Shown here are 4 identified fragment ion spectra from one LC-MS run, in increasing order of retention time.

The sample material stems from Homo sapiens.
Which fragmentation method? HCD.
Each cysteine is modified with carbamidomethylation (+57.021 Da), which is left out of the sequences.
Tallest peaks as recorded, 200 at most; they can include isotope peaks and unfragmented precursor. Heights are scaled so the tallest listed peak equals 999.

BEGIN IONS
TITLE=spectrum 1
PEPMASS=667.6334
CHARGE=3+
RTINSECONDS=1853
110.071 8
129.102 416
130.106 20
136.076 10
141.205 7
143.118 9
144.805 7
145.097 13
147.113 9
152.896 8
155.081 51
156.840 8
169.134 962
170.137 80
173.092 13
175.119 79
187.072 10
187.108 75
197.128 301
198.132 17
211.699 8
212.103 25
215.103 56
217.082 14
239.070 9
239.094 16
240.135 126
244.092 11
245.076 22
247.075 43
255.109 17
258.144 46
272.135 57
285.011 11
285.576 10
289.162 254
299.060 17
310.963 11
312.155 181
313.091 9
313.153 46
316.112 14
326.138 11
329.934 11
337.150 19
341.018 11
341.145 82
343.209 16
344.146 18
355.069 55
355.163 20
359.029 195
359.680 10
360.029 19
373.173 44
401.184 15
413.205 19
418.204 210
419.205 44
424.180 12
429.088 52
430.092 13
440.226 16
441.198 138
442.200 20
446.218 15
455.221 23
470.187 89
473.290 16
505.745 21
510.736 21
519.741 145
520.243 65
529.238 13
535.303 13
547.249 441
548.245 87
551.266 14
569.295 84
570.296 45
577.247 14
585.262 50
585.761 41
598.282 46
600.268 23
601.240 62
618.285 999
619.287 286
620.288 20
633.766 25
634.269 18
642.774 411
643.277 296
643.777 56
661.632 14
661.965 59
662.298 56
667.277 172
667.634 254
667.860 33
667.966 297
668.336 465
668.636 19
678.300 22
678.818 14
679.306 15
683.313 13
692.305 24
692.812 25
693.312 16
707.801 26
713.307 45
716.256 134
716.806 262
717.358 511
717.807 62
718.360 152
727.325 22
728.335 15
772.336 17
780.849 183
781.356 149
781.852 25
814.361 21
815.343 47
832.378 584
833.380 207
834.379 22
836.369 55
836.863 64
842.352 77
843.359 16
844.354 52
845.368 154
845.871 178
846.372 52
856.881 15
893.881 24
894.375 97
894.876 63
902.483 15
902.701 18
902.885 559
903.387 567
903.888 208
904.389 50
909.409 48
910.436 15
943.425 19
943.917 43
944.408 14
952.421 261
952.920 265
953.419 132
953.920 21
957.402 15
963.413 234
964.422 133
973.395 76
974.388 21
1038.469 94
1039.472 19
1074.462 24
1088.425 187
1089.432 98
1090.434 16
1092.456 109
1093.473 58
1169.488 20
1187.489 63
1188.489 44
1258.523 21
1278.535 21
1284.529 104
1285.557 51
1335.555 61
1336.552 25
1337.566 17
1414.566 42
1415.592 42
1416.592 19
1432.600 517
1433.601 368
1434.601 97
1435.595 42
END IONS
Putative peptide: PVDEKPGGEEMDVAEENR
Match confidence: 99%
Annotation:
155.081 → internal PG
169.134 → a2+
170.137 → a2+ isotope
175.119 → y1+
187.072 → internal GE
187.108 → internal VD-CO
197.128 → b2+
198.132 → b2+ isotope
212.103 → internal PGG
215.103 → internal VD
217.082 → internal DE-CO
240.135 → internal EK-H2O
244.092 → internal EN
245.076 → internal DE
247.075 → internal MD
258.144 → internal EK
272.135 → y2-NH3+
289.162 → y2+
312.155 → b3+
316.112 → internal GEE
341.145 → internal PGGE
344.146 → internal VDE
355.163 → internal DEK-H2O
373.173 → internal DEK
401.184 → y3-NH3+
413.205 → a4+
418.204 → y3+
419.205 → y3+ isotope
441.198 → b4+
442.200 → b4+ isotope
446.218 → b9-H2O++
455.221 → b9++
470.187 → internal PGGEE
510.736 → b10-H2O++
519.741 → b10++
520.243 → b10++ isotope
529.238 → y4-H2O+
547.249 → y4+
569.295 → b5+
570.296 → b5+ isotope
585.262 → b11++
585.761 → b11++ isotope
600.268 → y5-H2O+
618.285 → y5+
619.287 → y5+ isotope
620.288 → y5+ 2nd isotope
633.766 → b12-H2O++
634.269 → b12-H2O++ isotope
642.774 → b12++
643.277 → b12++ isotope
643.777 → b12++ 2nd isotope
661.632 → parent-H2O+++
661.965 → parent-NH3+++
662.298 → parent-NH3+++ isotope
667.634 → parent+++
667.966 → parent+++ isotope
683.313 → b13-H2O++
692.305 → b13++
692.812 → b13++ isotope
693.312 → b13++ 2nd isotope
707.801 → y13-H2O++
716.806 → y13++
717.358 → y6+
718.360 → y6+ isotope
772.336 → y14-NH3++
780.849 → y14++
781.356 → y14++ isotope
781.852 → y14++ 2nd isotope
814.361 → y7-H2O+
815.343 → y7-NH3+
832.378 → y7+
833.380 → y7+ isotope
834.379 → y7+ 2nd isotope
836.369 → y15-H2O++
836.863 → y15-NH3++
845.368 → y15++
845.871 → y15++ isotope
846.372 → y15++ 2nd isotope
856.881 → b16++
893.881 → y16-H2O++
894.375 → y16-NH3++
894.876 → y16-NH3++ isotope
902.885 → y16++
903.387 → y16++ isotope
903.888 → y16++ 2nd isotope
904.389 → y16++ 3rd isotope
943.425 → y17-H2O++
943.917 → y17-NH3++
952.421 → y17++
952.920 → y17++ isotope
953.419 → y17++ 2nd isotope
953.920 → y17++ 3rd isotope
963.413 → y8+
964.422 → y8+ isotope
1038.469 → b10+
1039.472 → b10+ isotope
1074.462 → y9-H2O+
1092.456 → y9+
1278.535 → y11+
1284.529 → b12+
1335.555 → y12+
1336.552 → y12+ isotope
1337.566 → y12+ 2nd isotope
1414.566 → y13-H2O+
1415.592 → y13-NH3+
1416.592 → y13-NH3+ isotope
1432.600 → y13+
1433.601 → y13+ isotope
1434.601 → y13+ 2nd isotope
1435.595 → y13+ 3rd isotope

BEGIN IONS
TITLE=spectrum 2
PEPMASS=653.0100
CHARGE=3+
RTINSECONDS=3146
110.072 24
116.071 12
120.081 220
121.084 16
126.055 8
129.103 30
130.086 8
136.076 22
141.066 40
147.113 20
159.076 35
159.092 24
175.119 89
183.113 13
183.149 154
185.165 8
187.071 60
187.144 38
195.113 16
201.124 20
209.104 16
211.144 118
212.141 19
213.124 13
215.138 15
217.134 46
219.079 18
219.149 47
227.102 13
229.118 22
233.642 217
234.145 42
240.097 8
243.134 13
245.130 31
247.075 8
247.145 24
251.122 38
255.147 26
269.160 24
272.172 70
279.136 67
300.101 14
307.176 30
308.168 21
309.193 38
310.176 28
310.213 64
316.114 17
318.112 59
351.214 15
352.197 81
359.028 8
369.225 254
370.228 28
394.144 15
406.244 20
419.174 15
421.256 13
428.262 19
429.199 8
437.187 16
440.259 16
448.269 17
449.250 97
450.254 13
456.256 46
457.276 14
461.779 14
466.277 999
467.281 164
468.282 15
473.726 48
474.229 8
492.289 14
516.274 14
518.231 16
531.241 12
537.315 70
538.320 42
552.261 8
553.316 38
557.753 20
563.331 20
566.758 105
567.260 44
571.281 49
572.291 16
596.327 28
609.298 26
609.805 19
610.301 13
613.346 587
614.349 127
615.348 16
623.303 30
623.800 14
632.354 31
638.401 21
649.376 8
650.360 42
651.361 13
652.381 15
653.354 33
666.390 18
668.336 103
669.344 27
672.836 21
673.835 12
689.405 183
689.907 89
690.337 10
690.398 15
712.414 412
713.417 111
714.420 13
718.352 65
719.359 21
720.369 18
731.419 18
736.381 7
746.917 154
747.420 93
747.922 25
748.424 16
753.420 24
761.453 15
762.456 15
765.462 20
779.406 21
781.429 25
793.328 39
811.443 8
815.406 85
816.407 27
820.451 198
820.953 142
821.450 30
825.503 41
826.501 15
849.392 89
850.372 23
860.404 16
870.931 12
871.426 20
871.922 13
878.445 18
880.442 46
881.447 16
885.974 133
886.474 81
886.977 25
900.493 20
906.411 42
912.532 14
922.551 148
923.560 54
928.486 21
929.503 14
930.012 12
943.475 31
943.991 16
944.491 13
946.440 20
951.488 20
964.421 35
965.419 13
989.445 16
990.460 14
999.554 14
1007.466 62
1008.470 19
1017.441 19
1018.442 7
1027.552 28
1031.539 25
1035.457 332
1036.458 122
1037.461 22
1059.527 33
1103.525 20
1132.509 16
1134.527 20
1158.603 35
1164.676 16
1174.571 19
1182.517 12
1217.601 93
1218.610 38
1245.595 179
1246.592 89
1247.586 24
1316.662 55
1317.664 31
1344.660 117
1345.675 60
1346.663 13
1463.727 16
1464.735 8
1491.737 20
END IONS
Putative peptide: ADMFDGRLEPIVFPPPR
Match confidence: 90%
Annotation:
120.081 → imm(F)
121.084 → imm(F) isotope
159.076 → a2+
175.119 → y1+
183.149 → internal PI-CO
187.071 → b2+
195.113 → internal PP
211.144 → internal PI
215.138 → internal LE-CO
217.134 → internal FP-CO
219.079 → internal DM-CO
219.149 → internal VF-CO
227.102 → internal EP
233.642 → y4++
234.145 → y4++ isotope
243.134 → internal LE
245.130 → internal FP
247.075 → internal DM
247.145 → internal VF
255.147 → y2-NH3+
272.172 → y2+
300.101 → b3-H2O+
307.176 → y5++
310.213 → internal PIV
318.112 → b3+
351.214 → y3-H2O+
352.197 → y3-NH3+
369.225 → y3+
370.228 → y3+ isotope
394.144 → internal DMF
448.269 → y4-H2O+
449.250 → y4-NH3+
450.254 → y4-NH3+ isotope
456.256 → internal GRLE
461.779 → y8++
466.277 → y4+
467.281 → y4+ isotope
468.282 → y4+ 2nd isotope
518.231 → b9++
557.753 → b10-H2O++
566.758 → b10++
567.260 → b10++ isotope
613.346 → y5+
614.349 → y5+ isotope
615.348 → y5+ 2nd isotope
623.303 → b11++
623.800 → b11++ isotope
672.836 → b12++
689.405 → y12++
689.907 → y12++ isotope
712.414 → y6+
713.417 → y6+ isotope
714.420 → y6+ 2nd isotope
746.917 → y13++
747.420 → y13++ isotope
747.922 → y13++ 2nd isotope
748.424 → y13++ 3rd isotope
793.328 → b7+
811.443 → y14-H2O++
820.451 → y14++
820.953 → y14++ isotope
821.450 → y14++ 2nd isotope
825.503 → y7+
826.501 → y7+ isotope
885.974 → y15++
886.474 → y15++ isotope
886.977 → y15++ 2nd isotope
906.411 → b8+
922.551 → y8+
923.560 → y8+ isotope
1007.466 → a9+
1008.470 → a9+ isotope
1017.441 → b9-H2O+
1018.442 → b9-H2O+ isotope
1035.457 → b9+
1036.458 → b9+ isotope
1037.461 → b9+ 2nd isotope
1132.509 → b10+
1164.676 → y10+
1217.601 → a11+
1218.610 → a11+ isotope
1245.595 → b11+
1246.592 → b11+ isotope
1247.586 → b11+ 2nd isotope
1316.662 → a12+
1317.664 → a12+ isotope
1344.660 → b12+
1463.727 → a13+
1464.735 → a13+ isotope
1491.737 → b13+

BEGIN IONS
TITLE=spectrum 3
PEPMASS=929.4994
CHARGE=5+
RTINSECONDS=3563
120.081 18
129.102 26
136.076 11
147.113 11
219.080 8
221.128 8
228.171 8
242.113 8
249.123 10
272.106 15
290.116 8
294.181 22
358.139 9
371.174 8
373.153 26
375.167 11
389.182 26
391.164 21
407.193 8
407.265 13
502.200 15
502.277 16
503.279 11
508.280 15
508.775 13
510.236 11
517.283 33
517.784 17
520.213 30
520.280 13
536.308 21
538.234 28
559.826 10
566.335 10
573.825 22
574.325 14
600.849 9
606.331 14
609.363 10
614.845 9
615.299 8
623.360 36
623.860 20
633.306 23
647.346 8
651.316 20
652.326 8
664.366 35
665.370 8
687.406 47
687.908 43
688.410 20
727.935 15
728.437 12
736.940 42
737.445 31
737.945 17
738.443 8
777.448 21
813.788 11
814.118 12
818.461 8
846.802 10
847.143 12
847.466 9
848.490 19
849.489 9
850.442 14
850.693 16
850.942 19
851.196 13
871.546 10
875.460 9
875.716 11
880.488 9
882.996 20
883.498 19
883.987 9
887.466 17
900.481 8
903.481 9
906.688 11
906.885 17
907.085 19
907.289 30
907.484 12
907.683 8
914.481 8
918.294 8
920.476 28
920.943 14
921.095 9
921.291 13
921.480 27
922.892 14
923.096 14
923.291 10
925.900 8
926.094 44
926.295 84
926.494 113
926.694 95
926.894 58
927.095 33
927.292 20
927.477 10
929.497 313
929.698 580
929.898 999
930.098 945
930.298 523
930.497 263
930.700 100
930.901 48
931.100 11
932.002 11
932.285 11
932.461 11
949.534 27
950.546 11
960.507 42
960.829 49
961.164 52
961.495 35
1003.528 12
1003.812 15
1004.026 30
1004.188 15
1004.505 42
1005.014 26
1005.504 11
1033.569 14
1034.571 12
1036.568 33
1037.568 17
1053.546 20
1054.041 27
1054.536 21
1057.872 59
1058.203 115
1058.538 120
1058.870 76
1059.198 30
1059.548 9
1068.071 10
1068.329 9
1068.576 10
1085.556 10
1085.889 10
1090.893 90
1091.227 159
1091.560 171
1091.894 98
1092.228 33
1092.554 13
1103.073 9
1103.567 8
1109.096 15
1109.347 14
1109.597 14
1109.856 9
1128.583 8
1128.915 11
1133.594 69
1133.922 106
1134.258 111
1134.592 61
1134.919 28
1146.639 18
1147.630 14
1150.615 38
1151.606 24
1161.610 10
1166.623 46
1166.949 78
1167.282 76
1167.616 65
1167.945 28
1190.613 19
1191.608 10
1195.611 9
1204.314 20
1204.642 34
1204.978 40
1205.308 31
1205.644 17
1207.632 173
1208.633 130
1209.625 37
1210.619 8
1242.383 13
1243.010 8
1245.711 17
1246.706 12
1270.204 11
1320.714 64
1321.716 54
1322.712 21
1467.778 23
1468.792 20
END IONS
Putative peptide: NPYFRNKLIVKVYEVRSFGQVVSFSTLIMWRRGHGPQSF
Match confidence: 90%
Annotation:
120.081 → imm(F)
136.076 → imm(Y)
358.139 → b3-NH3+
375.167 → b3+
508.280 → b8-H2O++
508.775 → b8-NH3++
517.283 → b8++
517.784 → b8++ isotope
520.280 → internal KVYE
573.825 → b9++
574.325 → b9++ isotope
614.845 → b10-NH3++
623.360 → b10++
623.860 → b10++ isotope
687.406 → b11++
687.908 → b11++ isotope
688.410 → b11++ 2nd isotope
727.935 → b12-H2O++
728.437 → b12-H2O++ isotope
736.940 → b12++
737.445 → b12++ isotope
737.945 → b12++ 2nd isotope
738.443 → b12++ 3rd isotope
813.788 → b20+++
814.118 → b20+++ isotope
818.461 → b13++
846.802 → b21+++
847.143 → b21+++ isotope
875.460 → y23+++
882.996 → b14++
883.498 → b14++ isotope
906.688 → y38^5
906.885 → y38^5 isotope
907.085 → y38^5 2nd isotope
907.289 → y38^5 3rd isotope
920.476 → b7+
925.900 → parent-H2O^5
926.094 → parent-NH3^5
926.295 → parent-NH3^5 isotope
926.494 → parent-NH3^5 2nd isotope
926.694 → parent-NH3^5 3rd isotope
927.477 → y24+++
929.497 → parent^5
929.698 → parent^5 isotope
929.898 → parent^5 2nd isotope
930.098 → parent^5 3rd isotope
1003.528 → y26+++
1033.569 → b8+
1034.571 → b8+ isotope
1053.546 → y18++
1054.041 → y18++ isotope
1054.536 → y18++ 2nd isotope
1057.872 → y27+++
1058.203 → y27+++ isotope
1058.538 → y27+++ 2nd isotope
1058.870 → y27+++ 3rd isotope
1090.893 → y28+++
1091.227 → y28+++ isotope
1091.560 → y28+++ 2nd isotope
1091.894 → y28+++ 3rd isotope
1103.073 → y19++
1103.567 → y19++ isotope
1133.594 → y29+++
1133.922 → y29+++ isotope
1134.258 → y29+++ 2nd isotope
1134.592 → y29+++ 3rd isotope
1146.639 → b9+
1166.623 → y30+++
1166.949 → y30+++ isotope
1167.282 → y30+++ 2nd isotope
1167.616 → y30+++ 3rd isotope
1195.611 → y21++
1204.314 → y31+++
1204.642 → y31+++ isotope
1204.978 → y31+++ 2nd isotope
1205.308 → y31+++ 3rd isotope
1245.711 → b10+
1246.706 → b10+ isotope

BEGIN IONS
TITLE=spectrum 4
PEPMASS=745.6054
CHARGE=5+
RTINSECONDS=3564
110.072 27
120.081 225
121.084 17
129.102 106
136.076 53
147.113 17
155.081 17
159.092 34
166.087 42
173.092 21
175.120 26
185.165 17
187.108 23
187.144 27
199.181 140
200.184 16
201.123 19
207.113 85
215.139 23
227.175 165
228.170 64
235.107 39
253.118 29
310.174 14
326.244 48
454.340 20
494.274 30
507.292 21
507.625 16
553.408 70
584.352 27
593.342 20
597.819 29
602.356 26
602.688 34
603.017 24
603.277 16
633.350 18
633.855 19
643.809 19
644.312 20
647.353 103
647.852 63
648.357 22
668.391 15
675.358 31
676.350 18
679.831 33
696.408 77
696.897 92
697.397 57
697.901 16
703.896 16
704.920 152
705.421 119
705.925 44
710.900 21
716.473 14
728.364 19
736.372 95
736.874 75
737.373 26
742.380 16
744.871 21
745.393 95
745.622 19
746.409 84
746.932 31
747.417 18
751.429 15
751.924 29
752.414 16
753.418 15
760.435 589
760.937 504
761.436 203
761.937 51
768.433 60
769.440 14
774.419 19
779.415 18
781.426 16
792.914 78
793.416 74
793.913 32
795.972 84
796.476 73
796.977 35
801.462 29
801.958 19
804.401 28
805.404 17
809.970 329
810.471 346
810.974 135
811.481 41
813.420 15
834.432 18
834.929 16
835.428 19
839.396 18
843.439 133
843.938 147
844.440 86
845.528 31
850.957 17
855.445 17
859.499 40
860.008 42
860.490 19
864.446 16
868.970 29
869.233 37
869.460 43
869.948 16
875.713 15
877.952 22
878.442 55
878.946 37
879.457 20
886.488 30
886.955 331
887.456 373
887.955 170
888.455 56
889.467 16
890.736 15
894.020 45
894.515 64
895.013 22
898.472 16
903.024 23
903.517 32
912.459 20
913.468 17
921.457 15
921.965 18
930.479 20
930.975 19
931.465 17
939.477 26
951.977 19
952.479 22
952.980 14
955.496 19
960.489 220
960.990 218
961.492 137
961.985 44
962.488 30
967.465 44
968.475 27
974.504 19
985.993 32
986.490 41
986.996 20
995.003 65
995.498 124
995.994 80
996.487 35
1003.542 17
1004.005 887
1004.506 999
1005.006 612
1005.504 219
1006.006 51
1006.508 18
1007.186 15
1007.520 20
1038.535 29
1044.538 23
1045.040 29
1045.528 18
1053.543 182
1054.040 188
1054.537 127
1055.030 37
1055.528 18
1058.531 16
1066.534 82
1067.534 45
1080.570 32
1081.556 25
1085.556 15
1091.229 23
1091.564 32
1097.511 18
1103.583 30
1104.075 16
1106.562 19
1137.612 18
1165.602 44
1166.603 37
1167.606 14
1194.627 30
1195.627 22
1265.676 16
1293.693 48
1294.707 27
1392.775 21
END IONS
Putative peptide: LIVKVYEVRSFGQVVSFSTLIMWRRGHGPQSF
Match confidence: 99%
Annotation:
110.072 → imm(H)
120.081 → imm(F)
121.084 → imm(F) isotope
136.076 → imm(Y)
155.081 → internal GP
159.092 → imm(W)
166.087 → y1+
187.108 → internal VS
187.144 → internal TL-CO
199.181 → a2+
200.184 → a2+ isotope
215.139 → internal TL
227.175 → b2+
228.170 → internal VK
235.107 → y2-H2O+
253.118 → y2+
326.244 → b3+
454.340 → b4+
507.292 → b13+++
507.625 → b13+++ isotope
553.408 → b5+
602.356 → b16+++
602.688 → b16+++ isotope
679.831 → y11++
696.408 → b12++
716.473 → b6+
736.372 → y12++
736.874 → y12++ isotope
737.373 → y12++ 2nd isotope
751.429 → b13-H2O++
751.924 → b13-NH3++
760.435 → b13++
760.937 → b13++ isotope
761.436 → b13++ 2nd isotope
761.937 → b13++ 3rd isotope
792.914 → y13++
793.416 → y13++ isotope
793.913 → y13++ 2nd isotope
801.462 → b14-NH3++
801.958 → b14-NH3++ isotope
809.970 → b14++
810.471 → b14++ isotope
810.974 → b14++ 2nd isotope
811.481 → b14++ 3rd isotope
834.432 → y14-H2O++
834.929 → y14-H2O++ isotope
835.428 → y14-H2O++ 2nd isotope
843.439 → y14++
843.938 → y14++ isotope
844.440 → y14++ 2nd isotope
859.499 → b15++
860.008 → b15++ isotope
877.952 → y15-H2O++
878.442 → y15-NH3++
878.946 → y15-NH3++ isotope
886.955 → y15++
887.456 → y15++ isotope
887.955 → y15++ 2nd isotope
888.455 → y15++ 3rd isotope
894.020 → b16-H2O++
894.515 → b16-NH3++
895.013 → b16-NH3++ isotope
903.024 → b16++
951.977 → y16-NH3++
952.479 → y16-NH3++ isotope
952.980 → y16-NH3++ 2nd isotope
960.489 → y16++
960.990 → y16++ isotope
961.492 → y16++ 2nd isotope
995.003 → y17-H2O++
995.498 → y17-NH3++
995.994 → y17-NH3++ isotope
996.487 → y17-NH3++ 2nd isotope
1004.005 → y17++
1004.506 → y17++ isotope
1005.006 → y17++ 2nd isotope
1005.504 → y17++ 3rd isotope
1044.538 → y18-H2O++
1045.040 → y18-H2O++ isotope
1053.543 → y18++
1054.040 → y18++ isotope
1054.537 → y18++ 2nd isotope
1055.030 → y18++ 3rd isotope